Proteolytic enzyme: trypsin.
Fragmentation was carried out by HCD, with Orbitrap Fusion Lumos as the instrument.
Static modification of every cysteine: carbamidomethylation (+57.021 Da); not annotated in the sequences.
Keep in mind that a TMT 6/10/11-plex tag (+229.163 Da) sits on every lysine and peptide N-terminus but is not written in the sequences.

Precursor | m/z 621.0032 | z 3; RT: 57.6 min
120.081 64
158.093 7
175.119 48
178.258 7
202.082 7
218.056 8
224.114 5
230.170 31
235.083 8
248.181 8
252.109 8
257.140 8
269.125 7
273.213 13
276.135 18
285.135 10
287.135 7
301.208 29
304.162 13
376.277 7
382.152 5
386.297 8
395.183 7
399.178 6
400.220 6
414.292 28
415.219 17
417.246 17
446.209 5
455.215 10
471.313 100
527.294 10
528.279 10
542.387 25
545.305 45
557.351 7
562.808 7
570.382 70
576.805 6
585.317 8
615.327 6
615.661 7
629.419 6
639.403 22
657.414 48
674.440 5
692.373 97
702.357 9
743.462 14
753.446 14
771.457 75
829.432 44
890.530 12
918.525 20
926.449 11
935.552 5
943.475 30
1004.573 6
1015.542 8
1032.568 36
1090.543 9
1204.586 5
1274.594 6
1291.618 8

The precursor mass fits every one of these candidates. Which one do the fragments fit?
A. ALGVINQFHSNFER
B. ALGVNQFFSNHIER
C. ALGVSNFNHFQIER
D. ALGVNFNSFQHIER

C: ALGVSNFNHFQIER. Matched b and y ions: 8 for A, 8 for B, 20 for C and 11 for D.

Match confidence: 99%
Identified fragments: 175.119 (y1), 304.162 (y2), 417.246 (y3), 545.305 (y4), 692.373 (y5), 829.432 (y6), 415.219 (y6^2+), 943.475 (y7), 1090.543 (y8), 1204.586 (y9), 1291.618 (y10), 301.208 (b1), 414.292 (b2), 471.313 (b3), 570.382 (b4), 657.414 (b5), 771.457 (b6), 918.525 (b7), 1032.568 (b8), 585.317 (b9^2+), 158.093 (y1-17), 287.135 (y2-17), 400.220 (y3-17), 527.294 (y4-18), 528.279 (y4-17), 926.449 (y7-17), 1274.594 (y10-17), 639.403 (b5-18), 753.446 (b6-18), 1015.542 (b8-17), 576.805 (b9-17^2+), 273.213 (a1), 386.297 (a2), 542.387 (a4), 629.419 (a5), 743.462 (a6), 890.530 (a7), 1004.573 (a8), 615.327 (precursor-17^3+), 202.082 (internal SN), 224.114 (internal NH-28), 252.109 (internal NH), 257.140 (internal HF-28), 276.135 (internal FQ), 285.135 (internal HF), 399.178 (internal FNH), 120.081 (Imm-F), 230.170 (whole tag), 615.661 (precursor-17^3+ isotope)